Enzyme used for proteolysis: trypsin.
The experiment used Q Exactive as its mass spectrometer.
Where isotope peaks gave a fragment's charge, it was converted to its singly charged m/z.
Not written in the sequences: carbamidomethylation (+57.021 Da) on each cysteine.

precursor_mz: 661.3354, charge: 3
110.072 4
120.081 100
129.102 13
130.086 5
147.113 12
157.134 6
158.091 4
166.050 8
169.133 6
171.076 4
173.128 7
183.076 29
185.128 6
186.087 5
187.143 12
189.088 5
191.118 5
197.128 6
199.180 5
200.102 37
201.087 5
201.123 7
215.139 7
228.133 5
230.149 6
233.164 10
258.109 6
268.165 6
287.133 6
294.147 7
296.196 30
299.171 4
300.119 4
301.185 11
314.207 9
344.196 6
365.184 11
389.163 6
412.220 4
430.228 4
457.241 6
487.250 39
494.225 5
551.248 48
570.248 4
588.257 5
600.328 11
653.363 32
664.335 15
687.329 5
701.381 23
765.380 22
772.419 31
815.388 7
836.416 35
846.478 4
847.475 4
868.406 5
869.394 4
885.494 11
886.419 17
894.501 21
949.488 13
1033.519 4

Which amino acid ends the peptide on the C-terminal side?
Residue: lysine (K).

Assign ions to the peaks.
- y_1, 147.113
- y_2, 294.147
- y_3, 365.184
- y_4, 494.225
- y_5, 551.248
- y_6, 664.335
- y_7, 765.380
- y_8, 836.416
- y_9, 949.488
- b_2, 200.102
- b_3, 287.133
- b_6, 588.257
- b_8, 815.388
- b_9, 886.419
- y_1-18, 129.102
- y_1-17, 130.086
- y_2-64, 230.149
- y_3-64, 301.185
- y_4-64, 430.228
- y_5-64, 487.250
- y_7-64, 701.381
- y_8-64, 772.419
- b_2-17, 183.076
- b_6-18, 570.248
- b_9-18, 868.406
- b_9-17, 869.394
- internal-AL-28, 157.134
- internal-NA-28, 158.091
- internal-ST-18, 171.076
- internal-AL, 185.128
- internal-NA, 186.087
- internal-TI-28, 187.143
- internal-ST, 189.088
- internal-TI-18, 197.128
- internal-EA, 201.087
- internal-TI, 215.139
- internal-LN, 228.133
- internal-GEA, 258.109
- internal-ALN, 299.171
- internal-STEA, 389.163
- immonium F, 120.081

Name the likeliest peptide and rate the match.
1. AQSTEALNAFIATIGEAM(ox)K (99%)

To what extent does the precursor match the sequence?
From the calculated m/z, 661.3348, an error of +0.9 ppm follows.

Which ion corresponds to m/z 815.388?
m/z 815.388 represents b_8, namely the first 8 residues (AQSTEALN), charge 1+.

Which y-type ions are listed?
y1, y2, y3, y4, y5, y6, y7, y8 and y9.